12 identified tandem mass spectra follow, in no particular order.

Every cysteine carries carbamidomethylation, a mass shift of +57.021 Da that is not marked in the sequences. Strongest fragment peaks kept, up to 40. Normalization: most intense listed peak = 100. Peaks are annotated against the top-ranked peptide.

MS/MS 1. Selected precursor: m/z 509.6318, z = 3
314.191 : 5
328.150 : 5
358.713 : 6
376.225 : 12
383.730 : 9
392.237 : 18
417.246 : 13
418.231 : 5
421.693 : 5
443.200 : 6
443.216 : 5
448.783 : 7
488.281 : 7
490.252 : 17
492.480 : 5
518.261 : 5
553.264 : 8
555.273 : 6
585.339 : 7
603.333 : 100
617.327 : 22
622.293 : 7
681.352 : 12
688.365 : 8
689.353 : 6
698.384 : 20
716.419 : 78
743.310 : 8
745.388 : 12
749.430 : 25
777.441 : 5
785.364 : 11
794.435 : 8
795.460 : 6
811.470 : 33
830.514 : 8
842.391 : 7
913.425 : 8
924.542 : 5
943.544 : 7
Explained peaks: 490.252 -> y4 | 603.333 -> y5 | 716.419 -> y6 | 358.713 -> y6++ | 943.544 -> y8 | 698.384 -> b6 | 811.470 -> b7 | 924.542 -> b8 | 681.352 -> b6-NH3 | 794.435 -> b7-NH3 | 328.150 -> int. PTE | 555.273 -> int. PTENI
Candidates:
* KKPTENIIIDLDK | fairly high
Calculated monoisotopic mass: 1525.8716 Da | Error: +1.3 ppm | Protein: Versican core protein (VCAN, P13611) | Measured neutral mass: 1525.874 Da

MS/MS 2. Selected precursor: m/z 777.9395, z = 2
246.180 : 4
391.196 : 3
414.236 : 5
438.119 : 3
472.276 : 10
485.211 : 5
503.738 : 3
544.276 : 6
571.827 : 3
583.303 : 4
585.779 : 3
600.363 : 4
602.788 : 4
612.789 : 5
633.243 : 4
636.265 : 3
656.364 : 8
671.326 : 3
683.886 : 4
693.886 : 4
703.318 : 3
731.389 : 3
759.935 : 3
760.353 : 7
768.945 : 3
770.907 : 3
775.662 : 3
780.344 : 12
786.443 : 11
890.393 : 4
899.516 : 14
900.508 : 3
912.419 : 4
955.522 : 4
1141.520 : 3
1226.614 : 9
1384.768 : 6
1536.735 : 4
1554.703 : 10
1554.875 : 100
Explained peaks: 246.180 -> y2 | 472.276 -> y4 | 600.363 -> y5 | 786.443 -> y7 | 899.516 -> y8 | 1384.768 -> y12 | 414.236 -> b4 | 656.364 -> b6 | 955.522 -> b9 | 683.886 -> y12-H2O++ | 768.945 -> precursor-H2O++ | 1554.875 -> precursor
Candidates:
* AVKDELLGEKPEVK | high
Calculated monoisotopic mass: 1553.8665 Da | Error: -1.3 ppm | Protein: Nuclear factor 1 C-type (NFIC, P08651) | Measured neutral mass: 1553.864 Da

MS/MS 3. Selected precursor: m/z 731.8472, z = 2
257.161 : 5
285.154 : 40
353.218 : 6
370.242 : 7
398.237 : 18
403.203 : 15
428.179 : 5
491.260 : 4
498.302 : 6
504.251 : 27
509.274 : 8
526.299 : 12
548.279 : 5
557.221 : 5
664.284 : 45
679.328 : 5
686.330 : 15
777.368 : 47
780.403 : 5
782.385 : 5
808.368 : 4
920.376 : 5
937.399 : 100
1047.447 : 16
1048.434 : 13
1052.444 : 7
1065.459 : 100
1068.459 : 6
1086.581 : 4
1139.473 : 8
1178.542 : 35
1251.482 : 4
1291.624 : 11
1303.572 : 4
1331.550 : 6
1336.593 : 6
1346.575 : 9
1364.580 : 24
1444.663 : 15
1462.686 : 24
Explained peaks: 403.203 -> y4 | 504.251 -> y5 | 664.284 -> y6 | 777.368 -> y7 | 937.399 -> y8 | 1065.459 -> y9 | 1178.542 -> y10 | 1291.624 -> y11 | 285.154 -> b3 | 398.237 -> b4 | 526.299 -> b5 | 686.330 -> b6 | 920.376 -> y8-NH3 | 1047.447 -> y9-H2O | 1048.434 -> y9-NH3 | 509.274 -> b5-NH3 | 782.385 -> b7-NH3 | 257.161 -> a3 | 370.242 -> a4 | 498.302 -> a5 | 1462.686 -> precursor
Candidates:
* GNLLQCICTGNGR | high
Calculated monoisotopic mass: 1461.6817 Da | Error: -1.2 ppm | Protein: Fibronectin (FN1, P02751) | Measured neutral mass: 1461.680 Da

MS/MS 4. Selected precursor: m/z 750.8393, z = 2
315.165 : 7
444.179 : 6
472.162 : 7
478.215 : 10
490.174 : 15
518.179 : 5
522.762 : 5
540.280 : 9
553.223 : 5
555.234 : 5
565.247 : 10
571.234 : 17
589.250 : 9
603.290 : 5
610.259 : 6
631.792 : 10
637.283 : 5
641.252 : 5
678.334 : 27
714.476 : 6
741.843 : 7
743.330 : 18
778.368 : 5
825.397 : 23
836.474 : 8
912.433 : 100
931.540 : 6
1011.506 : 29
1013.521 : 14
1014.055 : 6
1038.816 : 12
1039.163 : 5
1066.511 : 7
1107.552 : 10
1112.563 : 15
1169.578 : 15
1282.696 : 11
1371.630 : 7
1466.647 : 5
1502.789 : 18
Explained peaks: 478.215 -> y4 | 565.247 -> y5 | 678.334 -> y6 | 825.397 -> y7 | 912.433 -> y8 | 1011.506 -> y9 | 1112.563 -> y10 | 1169.578 -> y11 | 490.174 -> b5 | 589.250 -> b6 | 472.162 -> b5-H2O | 571.234 -> b6-H2O | 741.843 -> precursor-H2O++
Candidates:
* DSEGTVSFLSDSEK | high
Calculated monoisotopic mass: 1499.6627 Da | Error: +0.9 ppm | Protein: cGMP-specific 3',5'-cyclic phosphodiesterase (PDE5A, O76074) | Measured neutral mass: 1499.664 Da

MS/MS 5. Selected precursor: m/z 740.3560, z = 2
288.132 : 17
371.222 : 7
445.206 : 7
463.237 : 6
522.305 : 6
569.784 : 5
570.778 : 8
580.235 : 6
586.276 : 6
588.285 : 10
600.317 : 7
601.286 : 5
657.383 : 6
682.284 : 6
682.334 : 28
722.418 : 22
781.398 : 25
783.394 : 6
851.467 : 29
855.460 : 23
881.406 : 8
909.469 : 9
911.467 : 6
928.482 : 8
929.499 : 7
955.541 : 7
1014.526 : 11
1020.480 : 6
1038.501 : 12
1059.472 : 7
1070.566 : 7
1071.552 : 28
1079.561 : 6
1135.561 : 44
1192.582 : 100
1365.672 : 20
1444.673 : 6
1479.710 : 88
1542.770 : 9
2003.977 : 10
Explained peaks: 522.305 -> y4 | 682.334 -> y5 | 781.398 -> y6 | 909.469 -> y7 | 1038.501 -> y8 | 1135.561 -> y9 | 1192.582 -> y10 | 288.132 -> b2 | 1020.480 -> y8-H2O | 588.285 -> y10-NH3++ | 682.284 -> b6-NH3 | 1479.710 -> precursor
Candidates:
* TWGPEQVCSFLR | high
Calculated monoisotopic mass: 1478.6976 Da | Error: -0.1 ppm | Protein: Deoxynucleoside triphosphate triphosphohydrolase SAMHD1 (SAMHD1, Q9Y3Z3) | Measured neutral mass: 1478.697 Da

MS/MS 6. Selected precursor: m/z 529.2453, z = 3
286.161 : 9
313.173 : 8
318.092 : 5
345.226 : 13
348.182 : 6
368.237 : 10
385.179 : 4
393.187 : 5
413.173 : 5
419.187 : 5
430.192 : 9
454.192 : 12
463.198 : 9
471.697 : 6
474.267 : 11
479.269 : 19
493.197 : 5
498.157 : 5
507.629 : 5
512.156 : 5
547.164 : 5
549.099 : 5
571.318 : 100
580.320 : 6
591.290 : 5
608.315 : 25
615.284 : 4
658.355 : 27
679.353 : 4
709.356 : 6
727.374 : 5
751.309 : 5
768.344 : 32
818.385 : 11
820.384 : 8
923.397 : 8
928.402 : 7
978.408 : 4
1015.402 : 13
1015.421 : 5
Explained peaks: 345.226 -> y3 | 474.267 -> y4 | 571.318 -> y5 | 286.161 -> y5++ | 658.355 -> y6 | 818.385 -> y7 | 978.408 -> y8 | 479.269 -> b4 | 608.315 -> b5 | 768.344 -> b6 | 1015.402 -> b8 | 591.290 -> b5-NH3 | 751.309 -> b6-NH3 | 580.320 -> a5
Candidates:
* RPPQECCSPELGR | high
Calculated monoisotopic mass: 1584.7137 Da | Error: +0.2 ppm | Protein: EMILIN-1 (EMILIN1, Q9Y6C2) | Measured neutral mass: 1584.714 Da

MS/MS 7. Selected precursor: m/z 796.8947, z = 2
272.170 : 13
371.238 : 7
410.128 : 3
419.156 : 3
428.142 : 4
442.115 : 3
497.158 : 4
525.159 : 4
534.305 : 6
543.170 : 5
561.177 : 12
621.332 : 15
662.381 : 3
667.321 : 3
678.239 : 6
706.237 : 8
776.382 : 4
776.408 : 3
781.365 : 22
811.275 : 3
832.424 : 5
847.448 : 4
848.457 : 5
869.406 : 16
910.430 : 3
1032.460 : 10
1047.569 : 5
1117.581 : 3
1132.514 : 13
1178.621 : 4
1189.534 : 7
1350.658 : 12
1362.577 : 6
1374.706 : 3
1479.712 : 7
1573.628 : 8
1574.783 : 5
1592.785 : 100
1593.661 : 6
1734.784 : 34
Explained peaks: 776.408 -> y7 | 847.448 -> y8 | 1047.569 -> y10 | 1178.621 -> y11 | 1350.658 -> y13 | 1479.712 -> y14 | 667.321 -> y13-NH3++ | 1592.785 -> precursor
Candidates:
* LEGDMSLADKDVTAK | fairly high
Calculated monoisotopic mass: 1591.7763 Da | Error: -0.9 ppm | Protein: Protein AHNAK2 (AHNAK2, Q8IVF2) | Measured neutral mass: 1591.775 Da

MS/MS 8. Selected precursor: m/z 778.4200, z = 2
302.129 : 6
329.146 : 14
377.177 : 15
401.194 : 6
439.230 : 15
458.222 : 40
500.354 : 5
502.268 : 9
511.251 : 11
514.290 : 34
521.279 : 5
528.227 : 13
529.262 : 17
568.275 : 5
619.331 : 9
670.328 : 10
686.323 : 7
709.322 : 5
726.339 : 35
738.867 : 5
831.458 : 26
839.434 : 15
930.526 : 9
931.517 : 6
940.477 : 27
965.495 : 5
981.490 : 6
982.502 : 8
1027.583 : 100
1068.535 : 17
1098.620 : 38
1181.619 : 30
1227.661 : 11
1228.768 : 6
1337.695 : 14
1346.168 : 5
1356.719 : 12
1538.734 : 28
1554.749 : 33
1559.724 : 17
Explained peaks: 500.354 -> y4 | 831.458 -> y7 | 930.526 -> y8 | 1027.583 -> y9 | 514.290 -> y9++ | 1098.620 -> y10 | 1227.661 -> y11 | 458.222 -> b4 | 529.262 -> b5 | 1337.695 -> y12-H2O | 511.251 -> b5-H2O | 329.146 -> int. QEA | 528.227 -> int. PVSED
Candidates:
* SIQEAPVSEDLVIR | fairly high
Calculated monoisotopic mass: 1554.8253 Da | Error: +0.1 ppm | Protein: Torsin-1A-interacting protein 1 (TOR1AIP1, Q5JTV8) | Measured neutral mass: 1554.825 Da

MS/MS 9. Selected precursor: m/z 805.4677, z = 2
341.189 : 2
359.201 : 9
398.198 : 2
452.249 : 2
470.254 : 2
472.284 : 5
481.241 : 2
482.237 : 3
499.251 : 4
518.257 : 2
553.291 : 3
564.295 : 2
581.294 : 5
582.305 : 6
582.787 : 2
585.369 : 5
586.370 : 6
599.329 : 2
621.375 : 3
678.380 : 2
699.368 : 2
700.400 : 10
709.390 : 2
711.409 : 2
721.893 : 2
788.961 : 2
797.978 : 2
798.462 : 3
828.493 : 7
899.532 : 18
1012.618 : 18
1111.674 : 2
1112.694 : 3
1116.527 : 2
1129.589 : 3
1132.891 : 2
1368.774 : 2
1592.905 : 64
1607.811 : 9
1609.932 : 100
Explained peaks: 359.201 -> y3 | 472.284 -> y4 | 585.369 -> y5 | 700.400 -> y6 | 828.493 -> y7 | 899.532 -> y8 | 1012.618 -> y9 | 1111.674 -> y10 | 1368.774 -> y12 | 499.251 -> b4 | 711.409 -> b6 | 341.189 -> y3-H2O | 481.241 -> b4-H2O | 581.294 -> b5-NH3 | 1609.932 -> precursor
Candidates:
* QLEQVIAKDLLPSR | high
Calculated monoisotopic mass: 1608.9199 Da | Error: +0.6 ppm | Protein: Fibrinogen alpha chain (FGA, P02671) | Measured neutral mass: 1608.921 Da

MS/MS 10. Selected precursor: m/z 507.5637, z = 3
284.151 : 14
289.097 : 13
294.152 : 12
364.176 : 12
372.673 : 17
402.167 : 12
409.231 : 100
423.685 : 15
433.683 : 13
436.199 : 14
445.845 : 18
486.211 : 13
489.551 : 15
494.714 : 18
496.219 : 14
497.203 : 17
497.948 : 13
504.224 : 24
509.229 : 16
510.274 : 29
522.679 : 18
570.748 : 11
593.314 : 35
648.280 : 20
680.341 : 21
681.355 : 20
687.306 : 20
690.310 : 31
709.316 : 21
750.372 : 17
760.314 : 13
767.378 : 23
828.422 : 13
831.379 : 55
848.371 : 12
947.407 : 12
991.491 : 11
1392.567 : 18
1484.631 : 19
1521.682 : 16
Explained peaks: 409.231 -> y3 | 510.274 -> y4 | 372.673 -> y6++ | 831.379 -> y7 | 509.229 -> y8++ | 1392.567 -> y11 | 504.224 -> b4 | 690.310 -> b5 | 593.314 -> y5-CH4SO | 680.341 -> y6-CH4SO | 767.378 -> y7-CH4SO | 486.211 -> b4-H2O | 760.314 -> b6-NH3 | 423.685 -> b7-H2O++ | 947.407 -> b8-CH4SO | 497.203 -> b8-H2O++ | 289.097 -> int. CQ
Candidates:
* KCQSWSSM(+15.99)TPHR | high
Calculated monoisotopic mass: 1519.6660 Da | Error: +2.1 ppm | Protein: Plasminogen (PLG, P00747) | Measured neutral mass: 1519.669 Da

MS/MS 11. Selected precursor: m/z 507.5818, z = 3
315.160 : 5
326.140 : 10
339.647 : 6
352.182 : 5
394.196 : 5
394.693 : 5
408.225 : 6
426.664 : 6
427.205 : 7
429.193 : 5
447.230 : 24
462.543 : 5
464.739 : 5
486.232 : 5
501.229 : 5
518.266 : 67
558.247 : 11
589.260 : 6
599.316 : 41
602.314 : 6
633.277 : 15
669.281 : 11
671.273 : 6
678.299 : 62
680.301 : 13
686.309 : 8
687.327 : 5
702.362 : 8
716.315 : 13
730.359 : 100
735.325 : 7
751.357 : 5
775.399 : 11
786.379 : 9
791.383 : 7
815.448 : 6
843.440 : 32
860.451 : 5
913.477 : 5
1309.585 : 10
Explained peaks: 447.230 -> y4 | 518.266 -> y5 | 678.299 -> y6 | 791.383 -> y7 | 599.316 -> b5 | 730.359 -> b6 | 843.440 -> b7 | 702.362 -> a6 | 815.448 -> a7 | 486.232 -> int. VRDD
Candidates:
* IVRDDMLCAGNTR | fairly high
Calculated monoisotopic mass: 1519.7235 Da | Error: +0.0 ppm | Measured neutral mass: 1519.724 Da

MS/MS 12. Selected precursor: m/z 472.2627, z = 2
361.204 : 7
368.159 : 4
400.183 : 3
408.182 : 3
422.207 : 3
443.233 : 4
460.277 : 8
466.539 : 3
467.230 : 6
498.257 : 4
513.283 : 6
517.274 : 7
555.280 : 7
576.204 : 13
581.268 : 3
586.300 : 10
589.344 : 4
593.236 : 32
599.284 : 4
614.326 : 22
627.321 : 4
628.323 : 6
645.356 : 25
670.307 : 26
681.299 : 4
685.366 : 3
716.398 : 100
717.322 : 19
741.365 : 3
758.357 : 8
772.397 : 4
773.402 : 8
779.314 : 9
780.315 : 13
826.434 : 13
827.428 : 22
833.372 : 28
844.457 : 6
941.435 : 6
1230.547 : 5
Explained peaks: 361.204 -> y3 | 460.277 -> y4 | 645.356 -> y6 | 716.398 -> y7 | 844.457 -> y8 | 628.323 -> y6-NH3 | 826.434 -> y8-H2O | 827.428 -> y8-NH3 | 467.230 -> b5-NH3 | 400.183 -> int. GQVD
Candidates:
* VQAGQVDVK | fairly high
Calculated monoisotopic mass: 942.5134 Da | Error: -2.8 ppm | Protein: Protein AHNAK2 (AHNAK2, Q8IVF2) | Measured neutral mass: 942.511 Da

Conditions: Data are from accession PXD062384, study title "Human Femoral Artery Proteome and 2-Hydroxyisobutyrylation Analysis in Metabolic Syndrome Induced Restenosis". The sample was sourced from Homo sapiens. The study examines how metabolic syndrome relates to restenosis after stenting in peripheral arterial disease, profiling the proteome and lysine 2-hydroxyisobutyrylation (Khib) in human femoral artery tissue. Whole-proteome and Khib-modified peptide analyses were performed on restenotic vessels from patients with and without metabolic syndrome. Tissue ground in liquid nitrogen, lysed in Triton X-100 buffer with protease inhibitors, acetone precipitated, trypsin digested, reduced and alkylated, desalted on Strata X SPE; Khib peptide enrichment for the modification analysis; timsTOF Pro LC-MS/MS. Protein cleavage by trypsin. The instrument in this experiment was timsTOF Pro. Note that fragments of known charge are reported as if singly charged.